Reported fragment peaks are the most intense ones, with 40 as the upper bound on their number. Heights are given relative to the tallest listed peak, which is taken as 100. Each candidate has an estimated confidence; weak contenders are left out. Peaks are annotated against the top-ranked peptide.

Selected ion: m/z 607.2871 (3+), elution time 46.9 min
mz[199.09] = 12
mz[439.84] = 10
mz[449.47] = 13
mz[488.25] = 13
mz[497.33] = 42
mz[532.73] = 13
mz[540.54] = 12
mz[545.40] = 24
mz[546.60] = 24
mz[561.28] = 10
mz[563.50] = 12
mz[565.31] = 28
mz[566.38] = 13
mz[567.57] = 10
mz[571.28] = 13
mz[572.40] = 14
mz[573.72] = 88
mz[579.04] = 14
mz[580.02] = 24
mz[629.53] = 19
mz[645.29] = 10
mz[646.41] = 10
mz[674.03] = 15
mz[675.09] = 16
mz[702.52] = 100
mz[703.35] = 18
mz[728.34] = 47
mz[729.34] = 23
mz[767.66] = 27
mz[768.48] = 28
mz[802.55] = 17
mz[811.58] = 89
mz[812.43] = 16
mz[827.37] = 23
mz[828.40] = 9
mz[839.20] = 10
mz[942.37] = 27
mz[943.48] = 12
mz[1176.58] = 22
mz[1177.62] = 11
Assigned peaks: 199.09 b2 | 439.84 b9++ | 488.25 b10-H2O++ | 497.33 b10++ | 540.54 y9++ | 565.31 y5 | 566.38 y5 iso1 | 573.72 y16+++ | 645.29 y11++ | 674.03 y12++ | 702.52 y13++ | 728.34 y6 | 729.34 y6 iso1 | 802.55 y15-H2O++ | 811.58 y15++ | 827.37 y7 | 828.40 y7 iso1 | 942.37 y8 | 943.48 y8 iso1 | 1176.58 y10 | 1177.62 y10 iso1
Peptide call: TPSMGGIPHDVYGMTTR
Certainty: near certain, 99%
PTMs: none | Formula: C77H122N22O25S2 | Precursor mass error: +0.1 ppm | Intensity explained: 66% | From protein: Glutamate dehydrogenase (TCDM_03103, V5B4M0) | Location: 606-622

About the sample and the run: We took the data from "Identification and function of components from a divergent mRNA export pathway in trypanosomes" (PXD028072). Species sampled: Trypanosoma cruzi Dm28c. Recorded for this sample: strain: Dm28c; genotype: wild type. The proteins had been digested by trypsin. What were the spectra measured on? LTQ Orbitrap XL ETD. Fragments were measured at unit resolution, so match them within 0.5 m/z.